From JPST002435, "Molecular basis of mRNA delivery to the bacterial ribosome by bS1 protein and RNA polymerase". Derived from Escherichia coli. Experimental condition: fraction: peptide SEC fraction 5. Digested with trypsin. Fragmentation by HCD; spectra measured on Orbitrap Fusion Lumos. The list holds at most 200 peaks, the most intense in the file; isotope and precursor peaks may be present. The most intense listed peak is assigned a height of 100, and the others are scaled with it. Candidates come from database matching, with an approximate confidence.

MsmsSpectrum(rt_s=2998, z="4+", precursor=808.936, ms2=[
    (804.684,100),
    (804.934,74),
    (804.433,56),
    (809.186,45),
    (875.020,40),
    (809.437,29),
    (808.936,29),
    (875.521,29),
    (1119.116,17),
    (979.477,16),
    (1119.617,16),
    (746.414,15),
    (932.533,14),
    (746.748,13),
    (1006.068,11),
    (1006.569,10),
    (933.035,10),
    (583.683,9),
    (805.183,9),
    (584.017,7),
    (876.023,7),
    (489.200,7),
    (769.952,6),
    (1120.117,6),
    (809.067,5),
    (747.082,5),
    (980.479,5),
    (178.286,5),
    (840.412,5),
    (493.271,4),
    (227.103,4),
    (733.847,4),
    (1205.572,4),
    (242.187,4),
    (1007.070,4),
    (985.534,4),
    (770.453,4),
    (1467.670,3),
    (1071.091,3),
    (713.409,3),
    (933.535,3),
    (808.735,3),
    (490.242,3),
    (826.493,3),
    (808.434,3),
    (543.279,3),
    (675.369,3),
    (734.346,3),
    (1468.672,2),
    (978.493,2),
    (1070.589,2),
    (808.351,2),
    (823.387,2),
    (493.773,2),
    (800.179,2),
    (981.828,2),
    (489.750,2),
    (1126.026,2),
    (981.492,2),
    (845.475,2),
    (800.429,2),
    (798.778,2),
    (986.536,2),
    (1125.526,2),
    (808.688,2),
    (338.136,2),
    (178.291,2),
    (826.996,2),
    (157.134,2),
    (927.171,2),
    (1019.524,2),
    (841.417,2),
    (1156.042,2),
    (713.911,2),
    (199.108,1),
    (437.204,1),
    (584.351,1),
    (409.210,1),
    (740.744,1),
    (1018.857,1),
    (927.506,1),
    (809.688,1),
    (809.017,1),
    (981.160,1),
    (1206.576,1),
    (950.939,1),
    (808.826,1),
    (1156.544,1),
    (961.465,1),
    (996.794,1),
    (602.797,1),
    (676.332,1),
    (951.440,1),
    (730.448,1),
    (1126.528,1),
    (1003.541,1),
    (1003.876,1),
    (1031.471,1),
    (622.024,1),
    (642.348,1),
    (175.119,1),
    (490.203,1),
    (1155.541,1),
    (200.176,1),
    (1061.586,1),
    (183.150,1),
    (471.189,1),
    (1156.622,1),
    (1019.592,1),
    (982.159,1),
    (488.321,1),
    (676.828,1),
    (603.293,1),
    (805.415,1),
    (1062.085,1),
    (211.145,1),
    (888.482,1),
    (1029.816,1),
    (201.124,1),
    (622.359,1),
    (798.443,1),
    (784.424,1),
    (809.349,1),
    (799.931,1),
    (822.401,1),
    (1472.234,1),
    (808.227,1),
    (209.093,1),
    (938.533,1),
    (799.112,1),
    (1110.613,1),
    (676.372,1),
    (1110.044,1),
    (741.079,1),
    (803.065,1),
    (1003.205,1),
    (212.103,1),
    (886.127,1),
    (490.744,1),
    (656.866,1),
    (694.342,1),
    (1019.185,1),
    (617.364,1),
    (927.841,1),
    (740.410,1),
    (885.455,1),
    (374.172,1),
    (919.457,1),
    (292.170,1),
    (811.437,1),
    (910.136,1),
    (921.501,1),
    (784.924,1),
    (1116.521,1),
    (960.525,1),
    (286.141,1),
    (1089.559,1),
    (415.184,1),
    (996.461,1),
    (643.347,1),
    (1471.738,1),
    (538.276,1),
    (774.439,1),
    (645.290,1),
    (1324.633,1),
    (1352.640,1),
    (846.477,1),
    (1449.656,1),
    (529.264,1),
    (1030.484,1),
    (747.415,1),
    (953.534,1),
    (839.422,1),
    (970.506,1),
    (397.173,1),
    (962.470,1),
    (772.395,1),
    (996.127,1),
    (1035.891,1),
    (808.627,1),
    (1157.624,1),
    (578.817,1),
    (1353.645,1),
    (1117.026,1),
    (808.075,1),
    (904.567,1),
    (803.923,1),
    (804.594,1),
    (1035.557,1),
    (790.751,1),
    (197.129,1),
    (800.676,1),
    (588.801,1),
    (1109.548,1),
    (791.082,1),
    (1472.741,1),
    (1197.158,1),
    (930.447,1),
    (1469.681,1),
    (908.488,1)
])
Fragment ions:
175.12 → y1 +R
488.32 → y4 +LTV
617.36 → y5 +E
730.45 → y6 +L
845.48 → y7 +D
1156.62 → y10 +PVD
578.82 → y10(2+)
656.87 → y11(2+) +R
713.41 → y12(2+) +L
769.95 → y13(2+) +L
826.49 → y14(2+) +I
875.02 → y15(2+) +P
583.68 → y15(3+)
932.53 → y16(2+) +D
622.02 → y16(3+)
1006.07 → y17(2+) +F
1070.59 → y18(2+) +E
1119.12 → y19(2+) +P
746.41 → y19(3+)
1197.16 → y20(2+) +K(fo)
798.44 → y20(3+)
927.17 → y23(3+) +KEE
1003.21 → y25(3+) +EV
1035.56 → y26(3+) +P
840.41 → b7
1061.59 → y18-H2O(2+)
209.09 → b2-NH3
338.14 → b3-NH3
437.20 → b4-NH3
694.34 → b6-NH3
822.40 → b7-H2O
823.39 → b7-NH3
978.49 → b8-H2O
979.48 → b8-NH3
489.75 → b8-H2O(2+)
490.24 → b8-NH3(2+)
538.28 → b9-H2O(2+)
1205.57 → b10-NH3
602.80 → b10-H2O(2+)
1352.64 → b11-NH3
676.33 → b11-H2O(2+)
1467.67 → b12-NH3
733.85 → b12-H2O(2+)
804.43 → p-H2O(4+)
804.68 → p-NH3(4+)
808.94 → p(4+)
183.15 → int(PI-CO)
197.13 → int(PV)
199.11 → int(PE-CO)
201.12 → int(TV)
211.15 → int(PI)
227.10 → int(PE)
286.14 → int(EK(fo))
374.17 → int(PEF)
397.17 → int(EEK(fo)-H2O)
415.18 → int(EEK(fo))
489.20 → int(PEFD)
543.28 → int(KEEK(fo))
490.20 → int(PEFD)+i
490.74 → b8-NH3(2+)+i
584.02 → y15(3+)+i
584.35 → y15(3+)+2i
622.36 → y16(3+)+i
676.83 → b11-H2O(2+)+i
713.91 → y12(2+)+i
734.35 → b12-H2O(2+)+i
746.75 → y19(3+)+i
747.08 → y19(3+)+2i
747.42 → y19(3+)+3i
770.45 → y13(2+)+i
798.78 → y20(3+)+i
799.11 → y20(3+)+2i
804.93 → p-NH3(4+)+i
805.18 → p-NH3(4+)+2i
809.19 → p(4+)+i
809.44 → p(4+)+2i
809.69 → p(4+)+3i
827.00 → y14(2+)+i
841.42 → b7+i
846.48 → y7+i
875.52 → y15(2+)+i
876.02 → y15(2+)+2i
927.51 → y23(3+)+i
927.84 → y23(3+)+2i
933.04 → y16(2+)+i
933.54 → y16(2+)+2i
980.48 → b8-NH3+i
1003.54 → y25(3+)+i
1003.88 → y25(3+)+2i
1006.57 → y17(2+)+i
1007.07 → y17(2+)+2i
1035.89 → y26(3+)+i
1062.09 → y18-H2O(2+)+i
1071.09 → y18(2+)+i
1119.62 → y19(2+)+i
1120.12 → y19(2+)+2i
1157.62 → y10+i
1206.58 → b10-NH3+i
1353.65 → b11-NH3+i
1468.67 → b12-NH3+i
1469.68 → b12-NH3+2i
Leading candidate: QPEVKEEK(fo)PEFDPILLRPVDDLELTVR (prob. 90%)
Modifications: formylation on K8
Monoisotopic mass: 3231.7027 Da
Share of listed intensity explained: 85%
Backbone bonds with an ion: 19 of 26
Protein match: DNA-directed RNA polymerase subunit alpha (rpoA, P0A7Z6)
Organism: Escherichia coli
Residues whose order the peaks leave open: E3-V4, K5-E7, P18-D20, L24-V26